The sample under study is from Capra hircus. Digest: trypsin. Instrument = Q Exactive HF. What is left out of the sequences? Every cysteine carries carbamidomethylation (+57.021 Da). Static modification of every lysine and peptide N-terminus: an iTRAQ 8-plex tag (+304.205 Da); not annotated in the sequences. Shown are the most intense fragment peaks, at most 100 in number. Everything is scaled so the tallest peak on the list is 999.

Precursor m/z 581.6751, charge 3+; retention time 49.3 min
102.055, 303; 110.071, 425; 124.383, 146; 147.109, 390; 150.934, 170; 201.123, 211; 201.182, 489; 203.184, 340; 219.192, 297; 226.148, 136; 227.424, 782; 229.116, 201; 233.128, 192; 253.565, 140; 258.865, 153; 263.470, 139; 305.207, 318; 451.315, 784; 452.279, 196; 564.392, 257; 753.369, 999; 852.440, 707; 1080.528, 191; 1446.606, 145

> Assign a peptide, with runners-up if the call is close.
FGEDVVEVIK - very strong, 99%

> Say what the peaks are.
102.055,immonium E
451.315,y1+
452.279,b1+
564.392,y2+
753.369,b4+
852.440,b5+

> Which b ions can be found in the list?
b1, b4 and b5.

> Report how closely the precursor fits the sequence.
Theory gives m/z 581.6765; the error is then -2.3 ppm.

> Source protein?
Dedicator of cytokinesis 7 (DOCK7, A0A452FQC4), residues 1862 to 1871; the same sequence is also encoded elsewhere (other genes: 9).